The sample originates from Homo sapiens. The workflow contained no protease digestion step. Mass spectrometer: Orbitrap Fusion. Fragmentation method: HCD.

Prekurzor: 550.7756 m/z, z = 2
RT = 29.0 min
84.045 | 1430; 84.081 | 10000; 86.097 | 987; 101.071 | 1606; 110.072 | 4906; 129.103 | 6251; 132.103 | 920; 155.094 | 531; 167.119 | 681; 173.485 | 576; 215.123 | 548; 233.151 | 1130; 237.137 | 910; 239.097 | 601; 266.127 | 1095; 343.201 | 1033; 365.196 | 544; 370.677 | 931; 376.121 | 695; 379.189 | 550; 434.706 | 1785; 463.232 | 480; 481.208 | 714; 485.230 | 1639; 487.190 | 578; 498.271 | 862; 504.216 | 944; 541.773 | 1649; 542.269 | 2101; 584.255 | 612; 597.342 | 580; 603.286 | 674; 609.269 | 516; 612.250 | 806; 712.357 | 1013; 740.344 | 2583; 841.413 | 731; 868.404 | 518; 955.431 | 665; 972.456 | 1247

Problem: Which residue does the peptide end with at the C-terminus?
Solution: Leucine or isoleucine [L/I].

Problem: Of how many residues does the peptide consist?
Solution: 9 residues long.

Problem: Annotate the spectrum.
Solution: y1 = 132.103 | y2 = 233.151 | y4 = 498.271 | y5 = 597.342 | y7 = 841.413 | y8 = 972.456 | b4 = 504.216 | b5 = 603.286 | b6 = 740.344 | b6²⁺ = 370.677 | b7 = 868.404 | b7²⁺ = 434.706 | b8²⁺ = 485.230 | y3-H2O = 343.201 | y8-NH3 = 955.431 | b4-NH3 = 487.190 | precursor-H2O²⁺ = 541.773 | precursor-NH3²⁺ = 542.269 | internal VH = 237.137 | internal HQ = 266.127 | internal VHQ = 365.196 | internal MED = 376.121 | internal EDVH = 481.208 | Imm-E-H2O = 84.045 | Imm-K-NH3 = 84.081 | Imm-L/I = 86.097 | Imm-Q = 101.071 | Imm-H = 110.072

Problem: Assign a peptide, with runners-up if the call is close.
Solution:
  KMEDVHQTL 99%

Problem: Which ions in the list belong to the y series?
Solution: y1, y2, y4, y5, y7 and y8.

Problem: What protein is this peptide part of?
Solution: Breast cancer anti-estrogen resistance protein 1 (BCAR1, P56945), residues 547 to 555.

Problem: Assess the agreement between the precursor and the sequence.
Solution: From the calculated m/z, 550.7739, an error of +3.1 ppm follows.